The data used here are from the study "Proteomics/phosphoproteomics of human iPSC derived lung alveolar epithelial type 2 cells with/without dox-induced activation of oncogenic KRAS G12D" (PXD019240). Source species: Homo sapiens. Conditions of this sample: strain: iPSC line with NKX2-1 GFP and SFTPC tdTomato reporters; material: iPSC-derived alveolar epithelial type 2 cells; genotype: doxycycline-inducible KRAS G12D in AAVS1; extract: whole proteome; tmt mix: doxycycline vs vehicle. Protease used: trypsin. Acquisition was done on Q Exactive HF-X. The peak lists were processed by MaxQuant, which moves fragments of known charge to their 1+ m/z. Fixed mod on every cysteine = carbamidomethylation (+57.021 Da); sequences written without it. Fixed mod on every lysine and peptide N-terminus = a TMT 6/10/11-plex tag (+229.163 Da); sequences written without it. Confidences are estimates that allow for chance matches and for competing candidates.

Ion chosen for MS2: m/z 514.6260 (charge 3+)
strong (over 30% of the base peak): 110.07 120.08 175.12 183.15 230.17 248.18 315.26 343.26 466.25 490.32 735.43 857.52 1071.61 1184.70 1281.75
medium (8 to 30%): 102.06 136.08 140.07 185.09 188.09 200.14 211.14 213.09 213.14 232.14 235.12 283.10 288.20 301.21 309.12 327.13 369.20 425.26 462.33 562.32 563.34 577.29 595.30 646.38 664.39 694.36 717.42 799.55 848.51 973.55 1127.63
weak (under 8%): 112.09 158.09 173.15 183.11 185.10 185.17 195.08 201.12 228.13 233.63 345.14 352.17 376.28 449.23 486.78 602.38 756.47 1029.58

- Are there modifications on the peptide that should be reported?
  Negative.

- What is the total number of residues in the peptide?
  Number of residues: 12.

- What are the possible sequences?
  AVYTALVEPHGR (confidence 0.99)

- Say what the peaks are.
    175.12 y(1)
  232.14 y(2)
  369.20 y(3)
  185.10 y(3)²⁺
  466.25 y(4)
  233.63 y(4)²⁺
  595.30 y(5)
  694.36 y(6)
  301.21 b(1)
  563.34 b(3)
  664.39 b(4)
  735.43 b(5)
  848.51 b(6)
  158.09 y(1)-NH3
  352.17 y(3)-NH3
  449.23 y(4)-NH3
  577.29 y(5)-H2O
  646.38 b(4)-H2O
  717.42 b(5)-H2O
  102.06 immonium E
  110.07 immonium H
  112.09 immonium R-NH3
  136.08 immonium Y
  230.17 intact tag

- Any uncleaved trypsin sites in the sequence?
  No missed cleavages.

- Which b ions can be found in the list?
  b1, b3, b4, b5 and b6.